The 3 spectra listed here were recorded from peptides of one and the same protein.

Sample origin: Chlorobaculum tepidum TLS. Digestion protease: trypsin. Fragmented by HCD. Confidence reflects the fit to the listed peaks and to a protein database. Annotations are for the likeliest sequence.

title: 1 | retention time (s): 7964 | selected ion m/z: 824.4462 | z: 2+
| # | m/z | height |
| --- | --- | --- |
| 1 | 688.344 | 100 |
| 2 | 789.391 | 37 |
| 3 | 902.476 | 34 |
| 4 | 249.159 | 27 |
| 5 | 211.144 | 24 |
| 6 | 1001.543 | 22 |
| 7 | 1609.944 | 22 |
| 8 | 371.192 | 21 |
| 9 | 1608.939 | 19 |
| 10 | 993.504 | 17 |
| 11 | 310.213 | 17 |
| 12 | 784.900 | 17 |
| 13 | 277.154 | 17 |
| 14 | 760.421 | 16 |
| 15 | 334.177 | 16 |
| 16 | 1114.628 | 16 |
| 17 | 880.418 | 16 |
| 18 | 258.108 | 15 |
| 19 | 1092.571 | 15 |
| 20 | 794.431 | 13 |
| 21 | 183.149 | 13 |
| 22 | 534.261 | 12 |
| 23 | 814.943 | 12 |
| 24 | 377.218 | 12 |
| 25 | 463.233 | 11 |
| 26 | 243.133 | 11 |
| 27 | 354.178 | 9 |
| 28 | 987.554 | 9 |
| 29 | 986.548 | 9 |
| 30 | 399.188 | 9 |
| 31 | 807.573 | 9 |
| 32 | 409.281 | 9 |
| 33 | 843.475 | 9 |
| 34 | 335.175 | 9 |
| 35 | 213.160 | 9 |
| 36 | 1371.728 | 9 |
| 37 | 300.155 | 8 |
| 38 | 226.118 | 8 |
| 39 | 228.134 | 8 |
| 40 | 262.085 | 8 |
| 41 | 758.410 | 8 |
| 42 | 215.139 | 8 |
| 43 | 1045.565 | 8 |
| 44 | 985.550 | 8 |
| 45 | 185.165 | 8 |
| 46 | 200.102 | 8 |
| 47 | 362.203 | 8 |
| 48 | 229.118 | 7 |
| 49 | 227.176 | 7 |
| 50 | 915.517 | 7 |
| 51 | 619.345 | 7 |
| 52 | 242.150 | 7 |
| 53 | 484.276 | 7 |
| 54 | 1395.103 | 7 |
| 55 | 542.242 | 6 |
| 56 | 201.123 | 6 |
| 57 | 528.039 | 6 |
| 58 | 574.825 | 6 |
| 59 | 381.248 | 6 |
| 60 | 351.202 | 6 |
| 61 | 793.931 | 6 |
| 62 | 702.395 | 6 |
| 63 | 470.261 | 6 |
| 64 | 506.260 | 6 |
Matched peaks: y3 at 335.175, y4 at 463.233, y7 at 688.344, y8 at 789.391, y9 at 902.476, y10 at 1001.543, y14 at 1371.728, b2 at 277.154, b3 at 334.177, b5 at 534.261, a2 at 249.159, a5 at 506.260, internal-PGA at 226.118, internal-LGA at 242.150, internal-GAE at 258.108, internal-PGAQ at 354.178, internal-LGAE at 371.192, internal-PGAQGM at 542.242
First choice: YLGAELVLTPGAQGMK
Reliability: confident, 99%

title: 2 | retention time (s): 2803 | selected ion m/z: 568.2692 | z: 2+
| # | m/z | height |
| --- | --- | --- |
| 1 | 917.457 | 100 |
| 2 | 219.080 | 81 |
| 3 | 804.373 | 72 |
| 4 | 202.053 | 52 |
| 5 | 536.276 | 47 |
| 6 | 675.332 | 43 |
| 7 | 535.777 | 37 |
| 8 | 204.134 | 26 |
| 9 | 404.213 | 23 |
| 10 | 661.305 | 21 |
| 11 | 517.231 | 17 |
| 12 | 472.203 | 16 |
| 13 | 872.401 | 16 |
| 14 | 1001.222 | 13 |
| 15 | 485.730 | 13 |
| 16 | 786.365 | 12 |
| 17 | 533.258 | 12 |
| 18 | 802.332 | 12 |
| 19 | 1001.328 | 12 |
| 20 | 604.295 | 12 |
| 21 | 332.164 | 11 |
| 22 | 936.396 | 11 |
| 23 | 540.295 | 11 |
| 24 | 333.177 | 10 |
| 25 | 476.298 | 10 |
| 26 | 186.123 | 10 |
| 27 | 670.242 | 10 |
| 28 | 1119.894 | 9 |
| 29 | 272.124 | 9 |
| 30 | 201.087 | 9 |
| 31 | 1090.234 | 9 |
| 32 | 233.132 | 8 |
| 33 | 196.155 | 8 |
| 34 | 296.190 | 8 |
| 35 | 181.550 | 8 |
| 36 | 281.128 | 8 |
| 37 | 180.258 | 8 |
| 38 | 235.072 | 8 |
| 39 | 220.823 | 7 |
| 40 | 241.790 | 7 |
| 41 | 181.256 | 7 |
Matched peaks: y2 at 204.134, y3 at 333.177, y4 at 404.213, y5 at 533.258, y6 at 604.295, y7 at 675.332, y8 at 804.373, y9 at 917.457, b2 at 219.080, b3 at 332.164, y2-H2O at 186.123, y8-H2O at 786.365, internal-EA at 201.087, internal-EAA at 272.124
First choice: AM[+15.9949]IEAAEAEGK
Reliability: confident, 99%

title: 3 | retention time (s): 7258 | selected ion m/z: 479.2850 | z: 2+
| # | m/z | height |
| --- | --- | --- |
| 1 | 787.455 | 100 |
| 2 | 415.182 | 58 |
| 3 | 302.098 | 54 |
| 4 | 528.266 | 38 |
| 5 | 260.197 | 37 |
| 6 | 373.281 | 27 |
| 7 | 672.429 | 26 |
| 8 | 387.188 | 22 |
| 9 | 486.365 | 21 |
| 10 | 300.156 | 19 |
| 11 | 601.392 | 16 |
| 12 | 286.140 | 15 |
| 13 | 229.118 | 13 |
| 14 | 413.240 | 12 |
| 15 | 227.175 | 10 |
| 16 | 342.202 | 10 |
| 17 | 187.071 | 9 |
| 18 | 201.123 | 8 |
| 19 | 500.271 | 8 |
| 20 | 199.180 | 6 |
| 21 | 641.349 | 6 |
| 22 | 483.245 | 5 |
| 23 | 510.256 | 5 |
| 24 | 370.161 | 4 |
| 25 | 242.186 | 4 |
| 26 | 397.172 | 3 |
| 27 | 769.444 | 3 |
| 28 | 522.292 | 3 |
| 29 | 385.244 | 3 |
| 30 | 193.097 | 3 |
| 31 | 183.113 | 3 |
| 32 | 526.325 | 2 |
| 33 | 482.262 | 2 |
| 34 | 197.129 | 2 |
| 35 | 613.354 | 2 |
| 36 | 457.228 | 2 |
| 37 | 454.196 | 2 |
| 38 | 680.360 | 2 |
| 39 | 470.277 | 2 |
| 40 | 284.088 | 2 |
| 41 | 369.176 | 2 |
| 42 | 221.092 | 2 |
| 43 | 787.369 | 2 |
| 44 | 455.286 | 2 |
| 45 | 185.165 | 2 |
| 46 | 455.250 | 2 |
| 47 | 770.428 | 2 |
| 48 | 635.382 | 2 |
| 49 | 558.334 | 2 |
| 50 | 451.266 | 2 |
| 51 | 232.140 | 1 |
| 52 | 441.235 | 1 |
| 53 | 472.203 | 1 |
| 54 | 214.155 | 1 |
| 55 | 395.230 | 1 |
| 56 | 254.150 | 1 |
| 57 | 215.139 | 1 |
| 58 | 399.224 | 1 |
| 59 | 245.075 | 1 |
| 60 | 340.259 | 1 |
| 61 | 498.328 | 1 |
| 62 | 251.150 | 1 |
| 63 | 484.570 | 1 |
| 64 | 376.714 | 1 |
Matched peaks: y2 at 260.197, y3 at 373.281, y4 at 486.365, y5 at 601.392, y6 at 672.429, y7 at 787.455, b3 at 286.140, b5 at 472.203, y2-H2O at 242.186, y7-H2O at 769.444, y7-NH3 at 770.428, b5-H2O at 454.196, b7-H2O at 680.360, parent-H2O²⁺ at 470.277, internal-DA at 187.071, internal-IL-CO at 199.180, internal-LD-CO at 201.123, internal-IL at 227.175, internal-LD at 229.118, internal-LDA at 300.156, internal-DAD at 302.098, internal-ILL at 340.259, internal-DIL at 342.202, internal-ADIL at 413.240, internal-LDAD at 415.182, internal-DILL at 455.286
First choice: GLDADILLK
Reliability: confident, 99%

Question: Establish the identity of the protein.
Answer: cysteine synthase (cysK, Q8KEI9).

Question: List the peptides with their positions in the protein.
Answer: GLDADILLK (25-33), AMIEAAEAEGK (50-60), YLGAELVLTPGAQGMK (108-123).

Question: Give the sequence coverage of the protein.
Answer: 12% (36 of 310 residues).